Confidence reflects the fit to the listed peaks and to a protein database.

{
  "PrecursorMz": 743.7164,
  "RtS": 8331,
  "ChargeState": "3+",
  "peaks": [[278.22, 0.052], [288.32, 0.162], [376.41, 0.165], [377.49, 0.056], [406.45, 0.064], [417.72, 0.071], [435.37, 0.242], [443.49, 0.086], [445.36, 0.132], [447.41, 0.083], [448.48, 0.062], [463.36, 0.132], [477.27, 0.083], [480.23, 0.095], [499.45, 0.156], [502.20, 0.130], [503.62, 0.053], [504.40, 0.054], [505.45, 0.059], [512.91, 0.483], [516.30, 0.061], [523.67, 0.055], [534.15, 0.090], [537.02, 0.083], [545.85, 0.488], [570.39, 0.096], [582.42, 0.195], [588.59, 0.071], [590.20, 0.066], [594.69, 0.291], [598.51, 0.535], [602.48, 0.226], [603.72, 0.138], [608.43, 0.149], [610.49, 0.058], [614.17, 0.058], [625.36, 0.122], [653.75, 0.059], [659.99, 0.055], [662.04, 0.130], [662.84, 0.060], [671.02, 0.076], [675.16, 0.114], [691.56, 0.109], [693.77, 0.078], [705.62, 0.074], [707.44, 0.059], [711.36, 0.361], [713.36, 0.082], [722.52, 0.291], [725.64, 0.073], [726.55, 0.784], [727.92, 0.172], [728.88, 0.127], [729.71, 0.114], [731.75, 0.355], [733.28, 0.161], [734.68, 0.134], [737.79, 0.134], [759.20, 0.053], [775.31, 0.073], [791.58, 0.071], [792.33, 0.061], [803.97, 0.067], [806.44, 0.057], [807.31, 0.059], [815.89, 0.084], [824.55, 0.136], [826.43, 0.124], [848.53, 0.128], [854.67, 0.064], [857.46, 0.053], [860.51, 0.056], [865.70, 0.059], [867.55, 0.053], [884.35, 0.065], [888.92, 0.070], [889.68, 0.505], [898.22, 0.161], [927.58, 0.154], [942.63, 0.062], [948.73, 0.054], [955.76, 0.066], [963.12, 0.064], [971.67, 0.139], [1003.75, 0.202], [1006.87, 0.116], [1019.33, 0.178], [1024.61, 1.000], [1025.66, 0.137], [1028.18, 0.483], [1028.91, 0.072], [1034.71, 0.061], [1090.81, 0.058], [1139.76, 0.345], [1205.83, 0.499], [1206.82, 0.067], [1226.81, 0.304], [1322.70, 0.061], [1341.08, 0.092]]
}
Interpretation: (+229.16)-VGLVQYNSDPTDEFFLR (confidence 99%)
Modified residues: a TMT 6/10/11-plex tag on the N-terminus
Calculated mass: 2228.1316 Da
Bond coverage: 14 of 16
Protein: Collagen alpha-3(VI) chain (Col6a3, E9PWQ3)
Taxon: Mus musculus
Neutral mass: 2228.127 Da
Explained peaks: 1024.61 -> y8, 726.55 -> b5, 598.51 -> b4, 889.68 -> b6, 1205.83 -> b9, 545.85 -> b8^2, 512.91 -> y8^2, 1028.18 -> b16^2, 711.36 -> y5, 1139.76 -> y9, 1226.81 -> y10, 435.37 -> y3, 1003.75 -> b7, 582.42 -> y4, 1019.33 -> b16-18^2, 288.32 -> y2, 898.22 -> b14^2, 499.45 -> b3, 927.58 -> y7, 971.67 -> b15^2, 1025.66 -> y8 M+1, 824.55 -> b13^2, 737.79 -> precursor-18^3, 662.04 -> y11-18^2, 826.43 -> y6, 570.39 -> y9^2, 537.02 -> b8-18^2, 671.02 -> y11^2, 1206.82 -> b9 M+1, 1322.70 -> y11-18, 1090.81 -> b8

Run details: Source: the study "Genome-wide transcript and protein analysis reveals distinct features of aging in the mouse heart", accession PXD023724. Taxon: Mus musculus. Whole hearts lysed in SDS buffer, reduced/alkylated, methanol/chloroform precipitated, Lys-C/trypsin digested, TMT 10-plex labelled, basic reversed-phase fractionated into 24 fractions, LC-MS/MS on Orbitrap Fusion. The sample: strain: Diversity Outbred; material: heart; mixed in run: 10 mice of ages 6, 12 and 18 months, both sexes. Proteins were subjected to digestion with trypsin. Instrument: Orbitrap Fusion; fragmentation: CID. The fragment scans are low resolution (about ±0.5 m/z).